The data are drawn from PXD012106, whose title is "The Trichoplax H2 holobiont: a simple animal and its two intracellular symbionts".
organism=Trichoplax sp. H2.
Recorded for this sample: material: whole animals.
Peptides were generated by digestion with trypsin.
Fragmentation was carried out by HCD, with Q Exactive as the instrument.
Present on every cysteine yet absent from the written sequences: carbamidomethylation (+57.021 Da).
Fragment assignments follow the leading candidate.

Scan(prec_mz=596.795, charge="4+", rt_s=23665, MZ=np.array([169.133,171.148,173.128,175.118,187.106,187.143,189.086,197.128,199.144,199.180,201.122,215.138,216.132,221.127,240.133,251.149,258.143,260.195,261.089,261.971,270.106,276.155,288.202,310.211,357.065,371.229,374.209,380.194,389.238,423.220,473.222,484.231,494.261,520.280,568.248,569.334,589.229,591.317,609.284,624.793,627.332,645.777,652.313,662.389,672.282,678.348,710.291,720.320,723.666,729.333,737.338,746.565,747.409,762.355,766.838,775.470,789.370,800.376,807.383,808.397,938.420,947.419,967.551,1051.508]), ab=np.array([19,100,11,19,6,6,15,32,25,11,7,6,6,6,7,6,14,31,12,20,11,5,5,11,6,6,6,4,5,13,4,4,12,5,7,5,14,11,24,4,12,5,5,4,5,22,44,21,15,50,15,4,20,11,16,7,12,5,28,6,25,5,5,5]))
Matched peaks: 171.15 [a2] | 199.14 [b2] | 260.20 [y2] | 371.23 [y3-H2O] | 389.24 [y3] | 520.28 [y4] | 591.32 [y5] | 678.35 [y6] | 729.33 [y19+++] | 762.36 [y20+++] | 789.37 [b14++] | 807.38 [y7] | 938.42 [y8] | 1051.51 [y9]
Interpretation: VVSTPRDDKYGDLMESAMELK
ID confidence: 99%
Competing matches: none found
Formula: C101H166N26O36S2
Calculated monoisotopic mass: 2383.1399 Da
Share of listed intensity explained: 39%
Backbone bonds with an ion: 10 of 20
Precursor neutral mass: 2383.151 Da